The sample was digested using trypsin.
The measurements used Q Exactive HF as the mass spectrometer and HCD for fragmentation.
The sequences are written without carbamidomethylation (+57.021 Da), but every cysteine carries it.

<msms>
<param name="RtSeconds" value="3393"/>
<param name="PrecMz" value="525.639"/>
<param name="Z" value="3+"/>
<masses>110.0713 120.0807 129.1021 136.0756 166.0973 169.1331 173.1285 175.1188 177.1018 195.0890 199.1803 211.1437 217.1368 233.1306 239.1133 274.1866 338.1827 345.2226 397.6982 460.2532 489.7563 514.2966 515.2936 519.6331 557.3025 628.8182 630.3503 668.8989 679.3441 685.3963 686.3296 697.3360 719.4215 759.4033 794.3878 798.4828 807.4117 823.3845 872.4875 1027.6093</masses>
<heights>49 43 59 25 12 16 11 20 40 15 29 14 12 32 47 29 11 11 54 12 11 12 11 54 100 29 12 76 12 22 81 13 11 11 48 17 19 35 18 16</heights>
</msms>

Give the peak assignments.
y1 +R 175.1188 | y2 +V 274.1866 | y4 +GE 460.2532 | y5 +P 557.3025 | y6 +K 685.3963 | y7 +L 798.4828 | y9++ +TQ 514.2966 | y12++ +PLV 668.8989 | y13++ +T 719.4215 | b2 +HT 239.1133 | prec-H2O+++ 519.6331 | int PL 211.1437 | Imm-H 110.0713

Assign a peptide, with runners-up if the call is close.
1. HTPLVTQLKPGEVR (very strong, 99%)